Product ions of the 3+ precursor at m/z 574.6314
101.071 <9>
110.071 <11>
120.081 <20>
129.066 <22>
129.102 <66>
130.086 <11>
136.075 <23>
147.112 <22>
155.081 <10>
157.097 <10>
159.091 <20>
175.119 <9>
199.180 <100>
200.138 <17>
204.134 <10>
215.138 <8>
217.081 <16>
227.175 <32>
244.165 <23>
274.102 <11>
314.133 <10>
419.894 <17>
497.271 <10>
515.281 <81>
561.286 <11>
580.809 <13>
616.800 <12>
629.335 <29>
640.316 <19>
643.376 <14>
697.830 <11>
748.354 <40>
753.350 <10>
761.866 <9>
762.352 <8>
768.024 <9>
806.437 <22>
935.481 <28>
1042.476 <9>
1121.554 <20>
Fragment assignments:
147.11,y1
515.28,y5
643.38,y6
806.44,y7
935.48,y8
1121.55,y9
561.29,y9(2+)
640.32,y11(2+)
697.83,y12(2+)
748.35,y13(2+)
227.18,b2
129.10,y1-H2O
130.09,y1-NH3
497.27,y5-H2O
199.18,a2
215.14,int. LT
217.08,int. TD
274.10,int. TDG
136.08,imm(Y)
159.09,imm(W)
Sequence: LLTDGTWEYKPPSSK (99%)
Modifications: none | Elemental formula: C79H120N18O25 | Monoisotopic mass: 1720.8672 Da | Mass error: +3.0 ppm | Backbone bonds with an ion: 9 of 14 | Order not shown by the fragments: G5-T6, P11-S14

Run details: Source species: Marchantia polymorpha. Experimental condition: run type: fraction series; material: thallus with rhizoids; pooled conditions: Tak-1, Tak-2, Mpfer-1, Mpmri-1; extract: strong cation exchange fractionation; fraction: SCX fraction 8. Digestion: trypsin. MS instrument: Q Exactive Plus | fragmentation: HCD.